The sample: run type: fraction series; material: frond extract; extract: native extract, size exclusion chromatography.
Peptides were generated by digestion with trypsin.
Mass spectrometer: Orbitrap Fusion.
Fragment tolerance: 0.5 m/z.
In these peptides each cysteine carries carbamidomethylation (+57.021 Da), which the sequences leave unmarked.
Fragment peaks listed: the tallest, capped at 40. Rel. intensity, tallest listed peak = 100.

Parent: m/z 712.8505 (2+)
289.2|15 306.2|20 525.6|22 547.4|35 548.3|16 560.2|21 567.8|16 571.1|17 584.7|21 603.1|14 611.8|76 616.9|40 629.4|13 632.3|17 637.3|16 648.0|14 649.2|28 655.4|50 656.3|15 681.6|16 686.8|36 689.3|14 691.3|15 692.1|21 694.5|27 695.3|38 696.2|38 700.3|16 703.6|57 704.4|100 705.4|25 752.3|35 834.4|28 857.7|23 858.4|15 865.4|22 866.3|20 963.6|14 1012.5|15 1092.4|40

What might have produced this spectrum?
DSPLFIDNNHPR - high

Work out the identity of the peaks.
- 560.2: b5
- 611.8: y10++
- 637.3: y5
- 655.4: y11++ or b6-H2O
- 703.6: prec-H2O++
- 752.3: y6
- 865.4: y7
- 1012.5: y8

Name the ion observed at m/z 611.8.
The m/z 611.8 peak is y10++, meaning the last 10 residues (PLFIDNNHPR), charge 2+.

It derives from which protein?
Enoyl reductase (ER) domain-containing protein (KP509_13G080600, A0A8T2TJB5), residues 19 to 30.

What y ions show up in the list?
y5, y6, y7, y8 and y10.

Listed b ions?
b5.